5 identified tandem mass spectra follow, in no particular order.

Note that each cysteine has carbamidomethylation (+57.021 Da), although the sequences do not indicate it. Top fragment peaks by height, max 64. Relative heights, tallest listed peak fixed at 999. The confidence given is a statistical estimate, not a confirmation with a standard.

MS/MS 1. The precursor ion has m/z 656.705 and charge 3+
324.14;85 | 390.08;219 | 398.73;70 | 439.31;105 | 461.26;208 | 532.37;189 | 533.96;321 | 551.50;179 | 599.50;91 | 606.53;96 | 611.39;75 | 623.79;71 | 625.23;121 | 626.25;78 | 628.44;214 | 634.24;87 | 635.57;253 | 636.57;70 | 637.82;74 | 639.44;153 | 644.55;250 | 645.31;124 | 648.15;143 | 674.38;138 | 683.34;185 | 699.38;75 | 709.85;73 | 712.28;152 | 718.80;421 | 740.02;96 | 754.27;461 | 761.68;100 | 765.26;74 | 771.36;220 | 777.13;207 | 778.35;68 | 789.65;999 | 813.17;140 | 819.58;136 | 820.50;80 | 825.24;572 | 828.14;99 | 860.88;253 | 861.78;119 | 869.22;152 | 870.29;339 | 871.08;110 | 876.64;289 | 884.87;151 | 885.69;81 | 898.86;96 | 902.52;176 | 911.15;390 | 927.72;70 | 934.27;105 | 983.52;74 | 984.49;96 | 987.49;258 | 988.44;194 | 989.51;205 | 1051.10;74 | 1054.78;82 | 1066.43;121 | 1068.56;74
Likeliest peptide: KGGPVPFLQAAIDAAAAAATK (secure, 99%)
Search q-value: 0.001
Assigned peaks: b_8++ 398.73, b_5 439.31, y_5 461.26, y_6 532.37, b_11++ 533.96, b_13++ 648.15, y_8 674.38, b_7 or b_14++ 683.34, b_15-H2O++ 709.85, b_15++ 718.80, b_16++ 754.27, y_9-H2O 771.36, y_9 or b_17++ 789.65, b_18++ 825.24, b_19++ 860.88, y_10 902.52, b_11 1066.43

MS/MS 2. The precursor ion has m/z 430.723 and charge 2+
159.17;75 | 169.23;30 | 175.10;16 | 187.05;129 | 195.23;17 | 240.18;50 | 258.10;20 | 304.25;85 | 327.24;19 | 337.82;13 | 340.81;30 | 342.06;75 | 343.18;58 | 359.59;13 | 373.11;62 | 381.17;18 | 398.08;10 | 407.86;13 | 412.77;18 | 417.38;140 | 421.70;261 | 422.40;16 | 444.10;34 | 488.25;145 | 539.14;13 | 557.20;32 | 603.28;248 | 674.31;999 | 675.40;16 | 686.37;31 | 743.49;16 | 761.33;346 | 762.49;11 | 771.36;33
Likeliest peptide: VSADALER (secure, 99%)
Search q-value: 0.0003 | Organism: Oryza sativa
Assigned peaks: a_2 159.17, b_2-H2O 169.23, y_1 175.10, b_2 187.05, b_3-H2O 240.18, y_2 304.25, b_4 373.11, y_3 417.38, precursor-H2O++ 421.70, b_5 444.10, y_4 488.25, b_6 557.20, y_5 603.28, y_6 674.31, y_6 M+1 675.40, b_7 686.37, y_7 761.33, y_7 M+1 762.49

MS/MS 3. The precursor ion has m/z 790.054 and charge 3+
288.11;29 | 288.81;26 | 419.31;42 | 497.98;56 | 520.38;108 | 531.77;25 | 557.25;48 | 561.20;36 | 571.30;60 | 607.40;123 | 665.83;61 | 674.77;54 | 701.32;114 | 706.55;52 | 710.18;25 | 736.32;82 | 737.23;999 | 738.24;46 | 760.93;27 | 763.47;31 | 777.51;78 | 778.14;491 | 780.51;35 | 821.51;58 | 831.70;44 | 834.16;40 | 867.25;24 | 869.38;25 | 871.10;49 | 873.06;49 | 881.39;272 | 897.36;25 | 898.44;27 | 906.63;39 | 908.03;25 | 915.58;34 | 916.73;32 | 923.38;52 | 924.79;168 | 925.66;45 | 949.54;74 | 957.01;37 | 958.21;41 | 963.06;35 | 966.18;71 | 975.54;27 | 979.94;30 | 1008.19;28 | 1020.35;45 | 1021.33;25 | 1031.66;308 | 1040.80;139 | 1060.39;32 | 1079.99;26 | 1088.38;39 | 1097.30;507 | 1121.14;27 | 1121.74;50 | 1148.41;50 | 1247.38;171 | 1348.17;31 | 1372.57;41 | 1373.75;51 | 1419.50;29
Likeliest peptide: VIACIGDGSFQVTAQDVSTMIR (secure, 99%)
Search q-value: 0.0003
Assigned peaks: y_3 419.31, y_4 520.38, b_5 557.25, y_5 607.40, b_14-H2O++ or a_7 701.32, y_6 706.55, y_7 821.51, b_17++ 881.39, y_17++ 906.63, b_18++ 924.79, y_8 949.54, y_18++ 963.06, b_19++ 975.54, b_20++ 1040.80, b_21++ 1097.30, y_10 1121.74

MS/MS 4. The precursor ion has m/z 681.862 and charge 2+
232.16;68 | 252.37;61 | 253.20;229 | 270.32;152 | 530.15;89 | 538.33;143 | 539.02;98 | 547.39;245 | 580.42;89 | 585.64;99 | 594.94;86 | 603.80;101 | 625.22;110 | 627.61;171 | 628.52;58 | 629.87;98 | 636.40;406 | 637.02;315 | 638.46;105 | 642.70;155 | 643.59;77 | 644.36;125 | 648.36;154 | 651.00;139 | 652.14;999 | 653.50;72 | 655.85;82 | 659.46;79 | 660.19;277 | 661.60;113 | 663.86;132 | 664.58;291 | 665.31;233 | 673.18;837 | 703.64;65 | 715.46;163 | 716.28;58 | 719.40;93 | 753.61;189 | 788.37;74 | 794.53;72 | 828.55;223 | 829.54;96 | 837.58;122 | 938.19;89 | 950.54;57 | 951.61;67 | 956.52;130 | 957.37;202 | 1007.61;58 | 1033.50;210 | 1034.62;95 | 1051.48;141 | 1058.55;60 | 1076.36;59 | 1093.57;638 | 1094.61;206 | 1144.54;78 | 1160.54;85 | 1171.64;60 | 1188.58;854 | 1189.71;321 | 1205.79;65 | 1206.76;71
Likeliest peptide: IRHQLACATHR (secure, 99%)
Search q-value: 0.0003
Assigned peaks: b_2-H2O 252.37, b_2-NH3 253.20, b_2 270.32, y_9++ 547.39, b_10++ 594.94, y_5 644.36, b_5 648.36, precursor-H2O++ 673.18, y_6 715.46, y_6 M+1 716.28, b_6 719.40, y_7 828.55, y_7 M+1 829.54, b_8 950.54, y_8 956.52, b_9-H2O 1033.50, b_9-H2O M+1 1034.62, b_9 1051.48, y_9 1093.57, y_9 M+1 1094.61, b_10-NH3 1171.64, b_10 1188.58, b_10 M+1 1189.71

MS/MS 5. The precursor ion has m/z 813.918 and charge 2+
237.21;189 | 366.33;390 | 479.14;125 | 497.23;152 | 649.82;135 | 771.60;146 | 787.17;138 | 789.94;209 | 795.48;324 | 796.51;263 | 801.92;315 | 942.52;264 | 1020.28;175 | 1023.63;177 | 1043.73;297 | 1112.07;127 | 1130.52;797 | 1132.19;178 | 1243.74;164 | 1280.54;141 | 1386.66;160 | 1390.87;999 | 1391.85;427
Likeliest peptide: HVFLSTGDFYLATR (probable, 90%)
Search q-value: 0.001
Assigned peaks: b_2 237.21, b_3-H2O 366.33, b_4-H2O 479.14, b_4 497.23, y_8 942.52, y_9 1043.73, y_10 1130.52, y_11 1243.74, b_11 1280.54, y_12 1390.87, y_12 M+1 1391.85

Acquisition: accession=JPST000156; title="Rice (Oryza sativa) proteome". Sample from Oryza sativa. The digesting enzyme was trypsin. Mass spectrometer used: LTQ Orbitrap. Fragment m/z values are accurate only to about 0.5.